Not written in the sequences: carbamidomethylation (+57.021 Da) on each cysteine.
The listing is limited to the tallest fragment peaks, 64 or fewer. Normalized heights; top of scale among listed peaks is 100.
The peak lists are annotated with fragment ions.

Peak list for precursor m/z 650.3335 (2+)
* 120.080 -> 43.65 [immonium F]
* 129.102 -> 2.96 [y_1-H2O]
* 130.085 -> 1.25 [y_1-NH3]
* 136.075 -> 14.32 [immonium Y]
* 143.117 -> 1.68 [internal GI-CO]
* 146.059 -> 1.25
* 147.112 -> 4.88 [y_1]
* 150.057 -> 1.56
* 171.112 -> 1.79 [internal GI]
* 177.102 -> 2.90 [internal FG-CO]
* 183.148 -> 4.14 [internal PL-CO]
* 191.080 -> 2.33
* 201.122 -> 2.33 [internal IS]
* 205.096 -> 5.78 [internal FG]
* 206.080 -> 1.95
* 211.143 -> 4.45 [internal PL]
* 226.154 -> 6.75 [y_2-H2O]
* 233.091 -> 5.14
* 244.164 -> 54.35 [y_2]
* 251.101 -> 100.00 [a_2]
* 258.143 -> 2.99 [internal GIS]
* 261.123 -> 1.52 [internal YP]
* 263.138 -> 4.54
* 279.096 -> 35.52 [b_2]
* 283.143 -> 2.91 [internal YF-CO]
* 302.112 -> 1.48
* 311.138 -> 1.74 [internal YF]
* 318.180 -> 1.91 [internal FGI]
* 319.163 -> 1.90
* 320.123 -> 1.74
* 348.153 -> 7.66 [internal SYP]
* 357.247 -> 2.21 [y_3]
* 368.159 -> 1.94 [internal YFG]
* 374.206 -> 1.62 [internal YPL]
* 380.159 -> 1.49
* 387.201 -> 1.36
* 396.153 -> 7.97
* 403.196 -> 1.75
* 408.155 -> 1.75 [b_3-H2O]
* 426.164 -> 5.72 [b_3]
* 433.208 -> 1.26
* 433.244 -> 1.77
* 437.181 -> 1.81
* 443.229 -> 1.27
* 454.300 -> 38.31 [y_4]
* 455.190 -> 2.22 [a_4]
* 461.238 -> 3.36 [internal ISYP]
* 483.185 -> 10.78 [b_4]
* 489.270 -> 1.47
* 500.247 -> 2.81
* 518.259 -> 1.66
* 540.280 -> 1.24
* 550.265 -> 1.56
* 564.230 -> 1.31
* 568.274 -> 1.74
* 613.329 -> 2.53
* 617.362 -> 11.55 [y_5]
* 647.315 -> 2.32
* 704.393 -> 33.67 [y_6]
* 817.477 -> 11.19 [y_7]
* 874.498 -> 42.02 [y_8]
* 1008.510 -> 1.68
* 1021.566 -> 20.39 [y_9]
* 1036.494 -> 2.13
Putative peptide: DYFGISYPLPK 0.99
Modified residues: none
Explained intensity: 89%
Bond coverage: 9 of 10
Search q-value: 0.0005
Observed mass: 1298.652 Da
Order not fixed by the main ion series: D1-Y2

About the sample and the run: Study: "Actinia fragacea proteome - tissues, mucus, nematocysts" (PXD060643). Origin (species): Actinia fragacea. Recorded for this sample: extract: SDT buffer protein extract, trypsin digest. The protease here was trypsin. Fragmentation: HCD; instrument: Q Exactive HF.